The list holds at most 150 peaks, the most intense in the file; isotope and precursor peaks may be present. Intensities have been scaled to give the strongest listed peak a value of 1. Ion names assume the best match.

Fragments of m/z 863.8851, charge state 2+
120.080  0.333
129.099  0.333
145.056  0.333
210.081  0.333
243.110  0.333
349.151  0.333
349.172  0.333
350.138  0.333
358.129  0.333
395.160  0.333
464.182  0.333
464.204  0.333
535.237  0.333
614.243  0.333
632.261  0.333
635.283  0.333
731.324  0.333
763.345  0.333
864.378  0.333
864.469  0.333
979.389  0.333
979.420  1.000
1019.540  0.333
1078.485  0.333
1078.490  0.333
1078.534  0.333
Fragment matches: y3 at 349.172, y4 at 464.204, y5 at 535.237, y7 at 763.345, y9 at 979.420, y10 at 1078.490, immonium F at 120.080
Peptide: GSFDNQVSEEVADDSK
Assignment confidence: strong, 90%
Could also be: none in contention
PTMs: none | Mass error: +13.1 ppm | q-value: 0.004 | Measured neutral mass: 1725.756 Da

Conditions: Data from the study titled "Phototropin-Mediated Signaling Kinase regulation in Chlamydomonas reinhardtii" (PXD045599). Sampled organism(s): Chlamydomonas reinhardtii. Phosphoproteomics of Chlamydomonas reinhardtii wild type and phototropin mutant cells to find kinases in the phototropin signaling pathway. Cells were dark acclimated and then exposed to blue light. The proteins had been digested by trypsin. Spectrometer: TripleTOF 5600.